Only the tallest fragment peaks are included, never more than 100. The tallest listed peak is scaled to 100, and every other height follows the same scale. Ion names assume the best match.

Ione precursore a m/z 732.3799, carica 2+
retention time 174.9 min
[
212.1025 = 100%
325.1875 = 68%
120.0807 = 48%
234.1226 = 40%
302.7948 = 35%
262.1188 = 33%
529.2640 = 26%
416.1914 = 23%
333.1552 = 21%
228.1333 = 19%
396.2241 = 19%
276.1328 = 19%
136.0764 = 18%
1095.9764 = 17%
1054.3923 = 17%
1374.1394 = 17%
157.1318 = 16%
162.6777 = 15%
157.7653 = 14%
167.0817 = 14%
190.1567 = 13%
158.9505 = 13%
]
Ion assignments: y_5 at 529.2640, b_2 at 262.1188, b_3 at 333.1552, b_4-H2O at 416.1914, a_2 at 234.1226, internal-IPN at 325.1875, internal-PNLA at 396.2241, imm. F at 120.0807
Top hit: NFATLFQIPNLAD, 90%
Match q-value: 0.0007
Source protein: Deoxyribonuclease (PMI0868, B4ETD6)
Residues: 249-261

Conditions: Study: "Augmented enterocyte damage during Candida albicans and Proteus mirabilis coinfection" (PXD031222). Species listed for the study: Candida albicans and Proteus mirabilis HI4320. Conditions of this sample: strain: HI4320; medium: KBM cell culture medium; treatment: none (unconditioned medium); time: 5 h. Proteins were subjected to digestion with trypsin. Spectra were acquired on Q Exactive HF.